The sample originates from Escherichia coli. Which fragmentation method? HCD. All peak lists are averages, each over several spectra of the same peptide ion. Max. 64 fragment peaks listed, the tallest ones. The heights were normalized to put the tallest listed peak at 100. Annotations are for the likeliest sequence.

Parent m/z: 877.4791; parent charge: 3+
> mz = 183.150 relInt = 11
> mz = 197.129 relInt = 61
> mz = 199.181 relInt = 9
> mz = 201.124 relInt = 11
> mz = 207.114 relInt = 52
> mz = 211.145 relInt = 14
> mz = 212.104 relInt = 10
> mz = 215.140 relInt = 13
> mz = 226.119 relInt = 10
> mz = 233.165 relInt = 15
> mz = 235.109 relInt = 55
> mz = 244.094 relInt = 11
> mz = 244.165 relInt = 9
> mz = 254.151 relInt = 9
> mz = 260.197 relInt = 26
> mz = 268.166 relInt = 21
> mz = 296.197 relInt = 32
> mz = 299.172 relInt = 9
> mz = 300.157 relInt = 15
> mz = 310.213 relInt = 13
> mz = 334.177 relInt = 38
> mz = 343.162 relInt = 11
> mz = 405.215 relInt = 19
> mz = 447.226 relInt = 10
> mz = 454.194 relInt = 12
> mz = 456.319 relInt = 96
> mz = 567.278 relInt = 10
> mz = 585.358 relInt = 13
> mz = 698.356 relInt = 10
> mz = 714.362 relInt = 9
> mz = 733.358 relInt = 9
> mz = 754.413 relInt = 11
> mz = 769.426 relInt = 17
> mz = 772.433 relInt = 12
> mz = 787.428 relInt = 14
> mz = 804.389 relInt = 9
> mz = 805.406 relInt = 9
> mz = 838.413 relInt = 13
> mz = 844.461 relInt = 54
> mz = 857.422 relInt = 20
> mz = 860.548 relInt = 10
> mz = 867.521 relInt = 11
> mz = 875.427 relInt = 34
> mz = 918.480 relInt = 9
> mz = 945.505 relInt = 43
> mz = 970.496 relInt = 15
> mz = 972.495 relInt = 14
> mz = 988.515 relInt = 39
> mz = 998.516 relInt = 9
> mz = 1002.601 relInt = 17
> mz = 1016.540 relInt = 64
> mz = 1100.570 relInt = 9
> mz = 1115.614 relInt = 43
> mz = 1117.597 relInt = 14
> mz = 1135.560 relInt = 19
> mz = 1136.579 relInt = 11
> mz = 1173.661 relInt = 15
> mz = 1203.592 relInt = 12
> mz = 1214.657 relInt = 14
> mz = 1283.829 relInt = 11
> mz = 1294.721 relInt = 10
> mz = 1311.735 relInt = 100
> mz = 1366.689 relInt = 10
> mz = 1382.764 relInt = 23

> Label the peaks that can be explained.
y2 +LK (260.20) | y4 +PV (456.32) | y5 +E (585.36) | y6 +W(+15.99) (787.43) | y7 +G (844.46) | y8 +T (945.51) | y9 +A (1016.54) | y10 +V (1115.61) | y12 +PV (1311.74) | y13 +A (1382.76) | b2 +SF (235.11) | b3 +V (334.18) | b4 +A (405.22) | b8 (804.39) | b9 +A (875.43) | b10 +I (988.52) | y6-H2O (769.43) | y12-NH3 (1294.72) | b9-H2O (857.42) | b10-H2O (970.50) | a2 (207.11) | int(PV) (197.13) | int(APV) (268.17) | int(PVV) (296.20) | int(VAQ) (299.17) | int(DAI) (300.16) | int(PVL) (310.21) | int(GVDA) (343.16) | int(DAIF) (447.23)

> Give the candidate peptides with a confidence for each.
SFVAQGVDAIFIAPVVATGW(+15.99)EPVLK [99%]

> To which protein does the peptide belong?
Galactofuranose-binding protein YtfQ (ytfQ, P39325), residues 74 to 98.

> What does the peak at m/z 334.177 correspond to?
The signal at m/z 334.177 is annotated b3: the first 3 residues (SFV), charge 1+.

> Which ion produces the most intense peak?
The peak at m/z 1311.735 belongs to y12, i.e. the last 12 residues (PVVATGWEPVLK), charge 1+.

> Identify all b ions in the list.
b2, b3, b4, b8, b9 and b10.